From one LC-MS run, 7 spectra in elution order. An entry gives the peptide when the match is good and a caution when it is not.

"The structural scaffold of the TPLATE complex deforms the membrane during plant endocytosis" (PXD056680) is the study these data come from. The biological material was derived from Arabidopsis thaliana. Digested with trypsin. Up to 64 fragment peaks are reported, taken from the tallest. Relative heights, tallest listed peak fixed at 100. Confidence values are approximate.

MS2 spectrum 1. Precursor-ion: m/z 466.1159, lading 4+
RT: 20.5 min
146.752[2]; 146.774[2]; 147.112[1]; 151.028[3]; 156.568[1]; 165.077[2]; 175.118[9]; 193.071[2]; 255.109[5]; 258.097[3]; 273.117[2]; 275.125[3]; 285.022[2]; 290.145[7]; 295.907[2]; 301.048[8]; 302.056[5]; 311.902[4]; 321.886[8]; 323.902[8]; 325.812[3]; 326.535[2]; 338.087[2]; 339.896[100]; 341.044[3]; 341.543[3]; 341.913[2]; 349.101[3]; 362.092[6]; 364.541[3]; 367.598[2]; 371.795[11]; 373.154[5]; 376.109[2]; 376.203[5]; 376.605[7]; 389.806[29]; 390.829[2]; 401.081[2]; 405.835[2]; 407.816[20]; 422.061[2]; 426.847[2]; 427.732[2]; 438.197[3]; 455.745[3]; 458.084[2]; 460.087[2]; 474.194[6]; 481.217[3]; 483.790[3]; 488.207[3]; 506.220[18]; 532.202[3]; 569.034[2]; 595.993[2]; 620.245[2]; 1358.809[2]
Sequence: no confident match

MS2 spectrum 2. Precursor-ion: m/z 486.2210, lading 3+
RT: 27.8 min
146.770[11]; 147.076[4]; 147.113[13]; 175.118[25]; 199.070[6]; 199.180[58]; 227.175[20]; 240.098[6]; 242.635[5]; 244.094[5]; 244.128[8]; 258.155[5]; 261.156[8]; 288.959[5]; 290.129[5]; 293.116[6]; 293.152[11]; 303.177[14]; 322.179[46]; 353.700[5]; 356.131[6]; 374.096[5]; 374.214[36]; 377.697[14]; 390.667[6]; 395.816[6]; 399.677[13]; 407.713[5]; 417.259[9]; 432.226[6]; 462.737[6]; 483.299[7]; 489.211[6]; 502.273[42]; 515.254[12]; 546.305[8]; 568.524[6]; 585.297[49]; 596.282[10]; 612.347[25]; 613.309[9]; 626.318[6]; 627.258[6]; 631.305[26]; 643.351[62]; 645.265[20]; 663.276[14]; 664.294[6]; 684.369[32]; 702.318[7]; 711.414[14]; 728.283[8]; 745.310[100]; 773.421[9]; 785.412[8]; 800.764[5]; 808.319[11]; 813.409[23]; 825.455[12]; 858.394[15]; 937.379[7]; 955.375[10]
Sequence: YTHSSSYEQAQR, 98%
Fragment ions:
  175.118 y1
  303.177 y2
  374.214 y3
  502.273 y4
  631.305 y5
  489.211 b4
  663.276 b6
  955.375 b8
  613.309 y5-H2O
  645.265 b6-H2O
  808.319 b7-H2O
  937.379 b8-H2O

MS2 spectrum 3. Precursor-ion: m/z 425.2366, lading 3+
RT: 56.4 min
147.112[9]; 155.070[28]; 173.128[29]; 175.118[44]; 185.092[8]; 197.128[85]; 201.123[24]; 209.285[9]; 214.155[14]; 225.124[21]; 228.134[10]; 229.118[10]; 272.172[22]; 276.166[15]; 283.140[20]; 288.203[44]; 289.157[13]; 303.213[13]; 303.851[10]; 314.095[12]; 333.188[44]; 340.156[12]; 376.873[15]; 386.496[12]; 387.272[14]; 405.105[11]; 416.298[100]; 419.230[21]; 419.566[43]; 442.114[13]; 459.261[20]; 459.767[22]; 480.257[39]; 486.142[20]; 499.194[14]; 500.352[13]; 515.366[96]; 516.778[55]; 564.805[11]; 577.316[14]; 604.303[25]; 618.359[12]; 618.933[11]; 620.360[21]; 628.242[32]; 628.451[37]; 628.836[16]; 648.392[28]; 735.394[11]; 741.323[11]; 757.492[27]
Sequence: QLDC[Carbamidomethyl]ELVIRK, 95%
Fragment ions:
  147.112 y1
  303.213 y2
  416.298 y3
  515.366 y4
  628.451 y5
  757.492 y6
  459.261 y7 2+
  516.778 y8 2+
  564.805 y9-NH3 2+
  225.124 b2-NH3
  499.194 b4-H2O
  628.242 b5-H2O
  741.323 b6-H2O
  214.155 a2
  419.230 precursor-H2O 3+
  419.566 precursor-NH3 3+
  201.123 internal LD-CO
  229.118 internal LD
  405.105 internal DC[Carbamidomethyl]E
  459.767 y7 2+ 13C

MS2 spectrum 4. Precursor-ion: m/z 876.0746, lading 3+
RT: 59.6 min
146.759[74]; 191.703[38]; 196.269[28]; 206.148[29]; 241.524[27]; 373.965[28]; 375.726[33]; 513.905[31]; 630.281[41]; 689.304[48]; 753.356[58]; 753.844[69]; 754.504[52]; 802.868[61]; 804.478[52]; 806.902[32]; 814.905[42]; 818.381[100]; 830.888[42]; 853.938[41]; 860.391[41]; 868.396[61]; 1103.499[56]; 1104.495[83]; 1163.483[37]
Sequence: unknown

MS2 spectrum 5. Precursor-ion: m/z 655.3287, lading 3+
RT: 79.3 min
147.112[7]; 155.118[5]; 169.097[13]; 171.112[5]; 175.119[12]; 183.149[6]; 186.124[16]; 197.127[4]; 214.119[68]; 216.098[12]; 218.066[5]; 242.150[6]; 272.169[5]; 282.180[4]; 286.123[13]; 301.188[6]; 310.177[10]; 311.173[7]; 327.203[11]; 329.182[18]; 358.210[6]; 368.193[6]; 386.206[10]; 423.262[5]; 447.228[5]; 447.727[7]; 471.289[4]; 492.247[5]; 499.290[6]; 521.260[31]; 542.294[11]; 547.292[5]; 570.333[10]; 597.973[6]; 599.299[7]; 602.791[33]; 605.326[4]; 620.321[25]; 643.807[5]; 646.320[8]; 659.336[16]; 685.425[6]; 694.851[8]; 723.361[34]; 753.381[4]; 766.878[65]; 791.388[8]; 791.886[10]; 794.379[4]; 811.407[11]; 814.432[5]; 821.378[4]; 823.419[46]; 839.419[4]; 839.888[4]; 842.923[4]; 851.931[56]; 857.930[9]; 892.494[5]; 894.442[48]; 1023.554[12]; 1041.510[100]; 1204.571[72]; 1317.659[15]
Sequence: unknown

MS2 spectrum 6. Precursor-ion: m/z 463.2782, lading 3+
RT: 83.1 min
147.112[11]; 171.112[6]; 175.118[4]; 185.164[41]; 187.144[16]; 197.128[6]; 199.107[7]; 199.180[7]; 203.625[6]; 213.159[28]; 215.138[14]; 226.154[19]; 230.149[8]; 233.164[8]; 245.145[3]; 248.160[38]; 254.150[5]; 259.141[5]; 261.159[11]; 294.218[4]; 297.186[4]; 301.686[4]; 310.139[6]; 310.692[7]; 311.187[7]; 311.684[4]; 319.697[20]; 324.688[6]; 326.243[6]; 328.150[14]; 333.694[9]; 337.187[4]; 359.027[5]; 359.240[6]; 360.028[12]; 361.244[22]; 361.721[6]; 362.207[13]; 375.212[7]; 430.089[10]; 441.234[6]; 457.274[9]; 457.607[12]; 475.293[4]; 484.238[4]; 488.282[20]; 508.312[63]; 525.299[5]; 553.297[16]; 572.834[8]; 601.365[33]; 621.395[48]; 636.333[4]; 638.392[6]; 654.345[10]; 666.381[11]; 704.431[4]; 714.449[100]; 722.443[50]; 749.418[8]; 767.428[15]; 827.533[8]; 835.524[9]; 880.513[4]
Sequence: no confident match

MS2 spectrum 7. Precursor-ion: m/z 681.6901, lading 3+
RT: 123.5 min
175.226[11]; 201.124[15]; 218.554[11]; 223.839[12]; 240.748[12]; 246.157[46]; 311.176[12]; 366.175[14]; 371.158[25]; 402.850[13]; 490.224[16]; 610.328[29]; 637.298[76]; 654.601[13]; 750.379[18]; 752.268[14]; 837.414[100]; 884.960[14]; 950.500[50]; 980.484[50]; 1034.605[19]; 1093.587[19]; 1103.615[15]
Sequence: unidentified